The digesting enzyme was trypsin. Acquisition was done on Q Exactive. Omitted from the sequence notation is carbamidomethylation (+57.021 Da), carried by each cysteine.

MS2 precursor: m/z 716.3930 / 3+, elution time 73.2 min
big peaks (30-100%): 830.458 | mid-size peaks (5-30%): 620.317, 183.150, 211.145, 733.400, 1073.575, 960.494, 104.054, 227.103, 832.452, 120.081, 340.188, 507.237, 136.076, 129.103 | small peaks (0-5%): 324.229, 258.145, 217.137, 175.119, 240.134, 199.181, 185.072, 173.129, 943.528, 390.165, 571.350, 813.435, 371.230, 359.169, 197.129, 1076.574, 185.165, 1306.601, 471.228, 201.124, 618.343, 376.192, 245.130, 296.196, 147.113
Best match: EKITVYPEIMIPLIMNSR [99%]
Modifications: none | Elemental formula: C97H163N23O27S2 | Error: +1.9 ppm | Bonds covered: 12 of 17 | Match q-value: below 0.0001 | Precursor neutral mass: 2146.157 Da | Residues whose order the peaks leave open: E1-K2, T4-V5, Y6-E8, N16-S17
Fragment assignments: 175.119: y1 | 376.192: y3 | 507.237: y4 | 620.317: y5 | 733.400: y6 | 830.458: y7 | 943.528: y8 | 258.145: b2 | 371.230: b3 | 571.350: b5 | 960.494: b8 | 1073.575: b9 | 359.169: y3-NH3 | 240.134: b2-H2O | 813.435: b7-H2O | 173.129: internal TV-CO | 183.150: internal IP-CO | 201.124: internal TV | 211.145: internal IP | 217.137: internal IM-CO | 227.103: internal PE | 245.130: internal IM | 324.229: internal IPL | 340.188: internal PEI | 390.165: internal YPE | 471.228: internal PEIM | 104.054: imm. M | 136.076: imm. Y